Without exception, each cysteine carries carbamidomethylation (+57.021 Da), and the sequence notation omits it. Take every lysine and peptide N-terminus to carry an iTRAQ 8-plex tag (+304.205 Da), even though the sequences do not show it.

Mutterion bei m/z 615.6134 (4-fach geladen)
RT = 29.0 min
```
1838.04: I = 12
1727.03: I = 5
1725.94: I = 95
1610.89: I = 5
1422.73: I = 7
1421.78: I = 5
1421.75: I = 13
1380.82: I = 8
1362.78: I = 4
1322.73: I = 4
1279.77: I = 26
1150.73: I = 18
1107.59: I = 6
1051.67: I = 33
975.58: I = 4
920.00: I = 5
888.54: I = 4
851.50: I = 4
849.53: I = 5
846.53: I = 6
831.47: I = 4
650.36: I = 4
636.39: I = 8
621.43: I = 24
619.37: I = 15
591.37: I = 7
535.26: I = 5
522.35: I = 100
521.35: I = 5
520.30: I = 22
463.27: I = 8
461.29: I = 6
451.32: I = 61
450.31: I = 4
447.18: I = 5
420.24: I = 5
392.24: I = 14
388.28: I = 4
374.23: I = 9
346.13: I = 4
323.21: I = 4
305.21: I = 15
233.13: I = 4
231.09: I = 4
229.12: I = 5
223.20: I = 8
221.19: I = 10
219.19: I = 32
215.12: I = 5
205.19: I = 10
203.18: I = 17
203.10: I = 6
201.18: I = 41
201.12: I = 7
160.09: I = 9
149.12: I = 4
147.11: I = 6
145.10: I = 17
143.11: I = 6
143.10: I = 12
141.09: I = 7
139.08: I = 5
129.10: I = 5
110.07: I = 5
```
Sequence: SAGVKVETTEDLVAK, 0.99
Elemental formula: C87[13C]21H187N26[15N]3O34
Monoisotopic mass: 2458.4411 Da
Precursor mass error: -6.7 ppm
Backbone bonds with an ion: 13 of 14
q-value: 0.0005
Organism: Mus musculus
Measured neutral mass: 2458.424 Da
Peak annotations: 201.12 -> internal VE-CO | 203.10 -> internal TT | 229.12 -> internal VE | 231.09 -> internal ET | 305.21 -> whole tag | 392.24 -> b1 | 451.32 -> y1 | 463.27 -> b2 | 520.30 -> b3 | 522.35 -> y2 | 591.37 -> a4 | 619.37 -> b4 | 621.43 -> y3 | 849.53 -> y5 | 1051.67 -> b5 | 1150.73 -> b6 | 1279.77 -> b7 | 1380.82 -> b8 | 1610.89 -> b10 | 1725.94 -> b11

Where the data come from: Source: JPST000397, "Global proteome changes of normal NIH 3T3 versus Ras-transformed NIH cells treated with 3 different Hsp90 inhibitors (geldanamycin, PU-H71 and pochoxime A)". Organism(s): Mus musculus. Sample conditions: material: cultured fibroblast cells; time: 24 h treatment; medium: DMEM with 10% fetal bovine serum; mixed in run: normal NIH-3T3 and Ras-transformed NIH-3T3 cells treated with vehicle (DMSO), geldanamycin, PU-H71 or pochoxime A. Cleaved with trypsin. Acquired on TripleTOF 5600.